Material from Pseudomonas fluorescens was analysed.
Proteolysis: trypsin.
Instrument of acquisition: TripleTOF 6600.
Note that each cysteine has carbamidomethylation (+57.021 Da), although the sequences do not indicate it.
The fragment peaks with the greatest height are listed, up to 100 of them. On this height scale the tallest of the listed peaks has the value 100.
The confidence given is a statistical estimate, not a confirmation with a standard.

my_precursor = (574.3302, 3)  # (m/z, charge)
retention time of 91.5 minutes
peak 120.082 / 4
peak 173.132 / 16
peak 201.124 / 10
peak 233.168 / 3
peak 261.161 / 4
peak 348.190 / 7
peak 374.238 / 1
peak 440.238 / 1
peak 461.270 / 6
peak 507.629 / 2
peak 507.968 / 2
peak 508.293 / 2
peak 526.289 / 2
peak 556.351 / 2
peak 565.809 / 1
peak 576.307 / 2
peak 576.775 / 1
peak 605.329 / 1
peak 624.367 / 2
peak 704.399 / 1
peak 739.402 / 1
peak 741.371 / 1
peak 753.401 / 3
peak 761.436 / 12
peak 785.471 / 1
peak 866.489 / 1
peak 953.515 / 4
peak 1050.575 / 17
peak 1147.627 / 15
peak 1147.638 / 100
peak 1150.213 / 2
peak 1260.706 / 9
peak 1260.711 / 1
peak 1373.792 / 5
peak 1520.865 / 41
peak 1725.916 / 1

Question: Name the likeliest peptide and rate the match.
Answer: SIFILPPSLEALHQR
Confidence: 99%

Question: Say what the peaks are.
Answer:
mz,ion
440.24,y3
624.37,y5
753.40,y6
866.49,y7
953.52,y8
1050.58,y9
1147.63,y10
1260.71,y11
1373.79,y12
1520.87,y13
507.63,y13 3+
201.12,b2
348.19,b3
461.27,b4
565.81,y10-NH3 2+
556.35,b5-H2O
173.13,a2
261.16,int. IF
120.08,imm. F
507.97,y13 3+ 13C